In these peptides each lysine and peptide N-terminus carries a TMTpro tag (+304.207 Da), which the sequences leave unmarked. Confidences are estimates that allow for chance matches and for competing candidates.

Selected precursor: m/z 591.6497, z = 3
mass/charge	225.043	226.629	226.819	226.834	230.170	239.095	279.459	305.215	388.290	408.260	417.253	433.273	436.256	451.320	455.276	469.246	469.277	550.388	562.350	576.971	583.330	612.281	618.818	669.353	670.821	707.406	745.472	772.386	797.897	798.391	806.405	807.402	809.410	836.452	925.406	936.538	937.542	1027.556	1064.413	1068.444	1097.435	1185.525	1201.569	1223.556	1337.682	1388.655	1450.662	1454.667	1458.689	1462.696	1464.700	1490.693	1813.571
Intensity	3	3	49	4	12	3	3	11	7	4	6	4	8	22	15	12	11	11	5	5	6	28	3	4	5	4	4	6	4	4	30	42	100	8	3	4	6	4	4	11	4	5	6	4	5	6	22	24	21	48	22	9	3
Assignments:
y1	451.320
y2	550.388
y5++	469.246
y8++	618.818
y9	1337.682
y9++	669.353
b1	436.256
b4	707.406
b5	836.452
b8	1223.556
a1	408.260
cleaved tag	305.215
Leading candidate: MTGLESYDVK + a sodium ion in place of a proton (+21.982 Da) (site open) (confidence 0.40)
Measured neutral mass: 1771.927 Da

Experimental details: The enzyme used for digestion was trypsin. Analysis was carried out on Orbitrap Fusion Lumos.